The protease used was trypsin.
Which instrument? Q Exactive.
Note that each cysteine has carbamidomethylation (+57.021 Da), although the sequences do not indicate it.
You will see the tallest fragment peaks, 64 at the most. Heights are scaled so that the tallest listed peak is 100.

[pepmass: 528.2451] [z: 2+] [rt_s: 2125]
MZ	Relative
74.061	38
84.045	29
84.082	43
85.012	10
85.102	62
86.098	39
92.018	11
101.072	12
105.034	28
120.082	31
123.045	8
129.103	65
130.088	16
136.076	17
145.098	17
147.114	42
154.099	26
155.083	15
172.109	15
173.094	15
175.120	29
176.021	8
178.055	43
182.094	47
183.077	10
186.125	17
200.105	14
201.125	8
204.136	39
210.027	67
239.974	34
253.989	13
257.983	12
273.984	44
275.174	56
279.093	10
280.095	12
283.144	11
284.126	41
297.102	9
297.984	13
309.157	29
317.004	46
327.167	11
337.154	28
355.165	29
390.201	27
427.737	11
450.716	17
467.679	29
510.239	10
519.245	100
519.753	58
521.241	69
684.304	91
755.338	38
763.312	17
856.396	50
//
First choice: QATAYMDAGK, 99%
PTMs: none
Calculated monoisotopic mass: 1054.4753 Da
Backbone bonds with an ion: 8 of 9
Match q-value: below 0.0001
Precursor neutral mass: 1054.476 Da
Residues whose order the peaks leave open: Q1-A2
Fragment ions:
m/z 74.061: immonium T
m/z 84.045: immonium Q-NH3
m/z 84.082: immonium K-NH3
m/z 101.072: a1
m/z 129.103: y1-H2O
m/z 130.088: y1-NH3
m/z 136.076: immonium Y
m/z 145.098: internal-AT-CO
m/z 147.114: y1
m/z 155.083: internal-AT-H2O
m/z 172.109: a2
m/z 173.094: internal-AT
m/z 182.094: b2-H2O
m/z 183.077: b2-NH3
m/z 186.125: y2-H2O
m/z 200.105: b2
m/z 204.136: y2
m/z 275.174: y3
m/z 283.144: b3-H2O
m/z 284.126: b3-NH3
m/z 355.165: b4-NH3
m/z 390.201: y4
m/z 519.245: parent-H2O(2+)
m/z 521.241: y5
m/z 684.304: y6
m/z 755.338: y7
m/z 763.312: b7-H2O
m/z 856.396: y8